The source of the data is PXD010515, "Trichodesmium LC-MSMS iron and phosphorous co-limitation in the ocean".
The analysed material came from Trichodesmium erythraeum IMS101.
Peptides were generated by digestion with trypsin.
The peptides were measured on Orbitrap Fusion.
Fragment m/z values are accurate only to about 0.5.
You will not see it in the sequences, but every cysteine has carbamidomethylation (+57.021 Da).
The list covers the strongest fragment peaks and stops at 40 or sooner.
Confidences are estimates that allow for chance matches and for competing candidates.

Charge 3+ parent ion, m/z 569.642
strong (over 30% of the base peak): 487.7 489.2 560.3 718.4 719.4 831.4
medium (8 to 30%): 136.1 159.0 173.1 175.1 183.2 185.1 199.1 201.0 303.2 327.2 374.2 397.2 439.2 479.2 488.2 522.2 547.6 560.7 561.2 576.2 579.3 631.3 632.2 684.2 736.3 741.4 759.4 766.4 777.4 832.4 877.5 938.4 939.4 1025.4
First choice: M[Oxidation]KSVITTVISAADAAGR, 99%
Modifications: oxidation on M1 | Molecular formula: C71H127N21O25S | Calculated monoisotopic mass: 1705.9033 Da | Intensity explained: 49% | Bonds covered: 9 of 16 | Protein match: Phycobilisome protein (Tery_0996, Q117F0) | Protein's organism: Trichodesmium erythraeum | Precursor neutral mass: 1705.904 Da | Order not fixed by the main ion series: M1-T7, A15-G16
What each peak is:
718.4 → y8
560.3 → y6
719.4 → y8 isotope
831.4 → y9
489.2 → y5
374.2 → y4
631.3 → y7
777.4 → b7
759.4 → b7-H2O
832.4 → y9 isotope
439.2 → b8++
175.1 → y1
303.2 → y3